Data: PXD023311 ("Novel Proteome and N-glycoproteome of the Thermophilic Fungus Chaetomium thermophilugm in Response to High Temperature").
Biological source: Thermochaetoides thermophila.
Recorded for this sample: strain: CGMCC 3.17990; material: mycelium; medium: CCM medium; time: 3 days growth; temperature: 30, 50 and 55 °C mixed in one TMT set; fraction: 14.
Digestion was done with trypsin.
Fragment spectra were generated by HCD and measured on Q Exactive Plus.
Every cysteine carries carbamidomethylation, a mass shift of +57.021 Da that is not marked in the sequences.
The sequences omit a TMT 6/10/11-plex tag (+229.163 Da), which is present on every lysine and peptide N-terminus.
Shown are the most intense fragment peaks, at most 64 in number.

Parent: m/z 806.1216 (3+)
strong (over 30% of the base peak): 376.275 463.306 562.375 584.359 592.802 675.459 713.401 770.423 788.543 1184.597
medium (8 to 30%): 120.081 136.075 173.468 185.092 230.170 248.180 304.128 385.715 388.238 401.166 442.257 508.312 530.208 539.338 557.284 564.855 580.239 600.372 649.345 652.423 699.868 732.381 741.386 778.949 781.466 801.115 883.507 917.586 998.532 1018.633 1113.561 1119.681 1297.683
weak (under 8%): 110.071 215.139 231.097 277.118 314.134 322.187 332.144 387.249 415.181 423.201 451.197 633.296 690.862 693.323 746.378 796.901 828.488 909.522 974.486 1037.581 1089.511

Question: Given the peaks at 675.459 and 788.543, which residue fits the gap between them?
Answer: Difference 113.084, in line with leucine or isoleucine (L/I) (residue mass 113.084).

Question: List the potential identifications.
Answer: GTPVEGLDDALTTEILVSK
Estimated confidence: firm

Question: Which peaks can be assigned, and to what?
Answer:
215.139 internal LT
230.170 intact tag
231.097 internal TE
314.134 internal TTE-H2O
332.144 internal TTE
376.275 y1
388.238 b2
401.166 internal GLDD
415.181 internal EGLD
463.306 y2
562.375 y3
584.359 b4
675.459 y4
713.401 b5
770.423 b6
788.543 y5
883.507 b7
917.586 y6
998.532 b8
1018.633 y7
1113.561 b9
1119.681 y8
1184.597 b10
1297.683 b11

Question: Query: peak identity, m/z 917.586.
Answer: At m/z 917.586 the ion is y6, which denotes the last 6 residues (EILVSK), charge 1+.

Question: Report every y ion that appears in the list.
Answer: y1, y2, y3, y4, y5, y6, y7 and y8.